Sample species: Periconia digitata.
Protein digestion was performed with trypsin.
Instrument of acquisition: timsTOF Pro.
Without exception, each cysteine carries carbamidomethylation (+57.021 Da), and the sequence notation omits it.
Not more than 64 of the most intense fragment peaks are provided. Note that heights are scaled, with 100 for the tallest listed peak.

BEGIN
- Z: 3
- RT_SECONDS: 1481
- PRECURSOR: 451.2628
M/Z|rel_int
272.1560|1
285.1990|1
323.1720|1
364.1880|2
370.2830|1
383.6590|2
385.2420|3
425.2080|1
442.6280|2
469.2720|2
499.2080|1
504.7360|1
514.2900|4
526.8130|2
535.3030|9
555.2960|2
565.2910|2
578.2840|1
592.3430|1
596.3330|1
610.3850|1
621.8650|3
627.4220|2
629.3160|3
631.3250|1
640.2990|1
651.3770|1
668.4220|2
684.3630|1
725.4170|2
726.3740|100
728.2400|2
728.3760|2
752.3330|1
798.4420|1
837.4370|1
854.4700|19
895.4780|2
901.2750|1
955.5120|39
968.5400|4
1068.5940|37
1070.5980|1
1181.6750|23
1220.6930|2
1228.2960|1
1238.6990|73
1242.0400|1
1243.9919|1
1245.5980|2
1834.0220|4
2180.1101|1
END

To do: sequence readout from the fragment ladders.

The precursor at m/z 451.2628 with charge 3+ has a neutral mass of 1350.767 Da.

With water plus a proton (19.018) as the starting point, the y ladder from the C-terminus reads:
y(n) 514.2900: +495.2722 = a stretch that the mass alone does not identify
y(n) 629.3160: +115.0260 = D
y(n) 726.3740: +97.0580 = P
y(n) 854.4700: +128.0960 = K
y(n) 955.5120: +101.0420 = T
y(n) 1068.5940: +113.0820 = L/I
y(n) 1181.6750: +113.0810 = L/I
y(n) 1238.6990: +57.0240 = G
Subtract the last y ion from the whole peptide (MH+): 113.07 = L/I

Sequence with mass gaps: LGLLTKPD<gap 495.2722>. Read L as L or I.

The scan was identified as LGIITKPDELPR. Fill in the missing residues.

- ELPR: calculated 495.281, observed 495.2722
The peptide's calculated mass is 1350.787 Da.

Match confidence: confident, 99%
Annotation: 385.2420 int(GIIT) | 514.2900 y4 | 629.3160 y5 | 726.3740 y6 | 837.4370 y7-NH3 | 854.4700 y7 | 955.5120 y8 | 1068.5940 y9 | 1181.6750 y10 | 1220.6930 y11-H2O | 1238.6990 y11